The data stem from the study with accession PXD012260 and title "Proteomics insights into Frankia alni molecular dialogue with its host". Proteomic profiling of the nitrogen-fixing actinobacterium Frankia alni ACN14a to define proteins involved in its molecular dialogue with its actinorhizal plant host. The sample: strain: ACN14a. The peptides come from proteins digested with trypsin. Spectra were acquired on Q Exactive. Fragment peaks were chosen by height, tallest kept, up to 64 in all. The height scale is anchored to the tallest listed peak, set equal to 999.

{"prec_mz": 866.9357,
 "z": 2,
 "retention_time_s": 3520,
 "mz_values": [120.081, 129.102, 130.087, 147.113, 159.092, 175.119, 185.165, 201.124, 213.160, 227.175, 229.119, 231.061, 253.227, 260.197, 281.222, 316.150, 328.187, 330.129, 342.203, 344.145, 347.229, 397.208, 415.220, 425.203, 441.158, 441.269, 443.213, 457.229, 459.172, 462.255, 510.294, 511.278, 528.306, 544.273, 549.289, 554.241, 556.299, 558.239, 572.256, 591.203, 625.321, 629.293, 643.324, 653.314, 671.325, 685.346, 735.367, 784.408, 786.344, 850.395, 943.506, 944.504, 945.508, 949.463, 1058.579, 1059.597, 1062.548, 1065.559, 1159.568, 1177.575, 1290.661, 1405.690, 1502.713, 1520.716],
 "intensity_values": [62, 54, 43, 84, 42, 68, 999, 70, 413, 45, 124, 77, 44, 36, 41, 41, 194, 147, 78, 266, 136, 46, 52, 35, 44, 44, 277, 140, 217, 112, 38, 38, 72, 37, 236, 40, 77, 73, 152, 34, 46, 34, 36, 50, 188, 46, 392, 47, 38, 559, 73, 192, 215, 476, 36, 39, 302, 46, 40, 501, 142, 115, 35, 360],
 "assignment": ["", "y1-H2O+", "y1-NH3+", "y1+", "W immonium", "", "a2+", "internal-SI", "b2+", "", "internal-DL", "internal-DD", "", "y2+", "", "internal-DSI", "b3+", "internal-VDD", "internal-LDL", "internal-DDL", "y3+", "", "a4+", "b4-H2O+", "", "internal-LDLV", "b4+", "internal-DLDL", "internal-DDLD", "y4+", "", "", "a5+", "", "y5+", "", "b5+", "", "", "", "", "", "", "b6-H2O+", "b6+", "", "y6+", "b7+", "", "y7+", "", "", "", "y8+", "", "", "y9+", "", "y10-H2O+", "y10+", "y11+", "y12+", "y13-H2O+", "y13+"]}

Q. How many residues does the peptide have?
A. Peptide length = 15 residues.

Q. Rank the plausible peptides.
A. LVDDLDLVDWSDSIK, probability 0.99

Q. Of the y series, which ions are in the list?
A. y1, y2, y3, y4, y5, y6, y7, y8, y9, y10, y11, y12 and y13.

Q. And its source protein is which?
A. Leucine--tRNA ligase (leuS, Q0RCJ1), residues 336 to 350.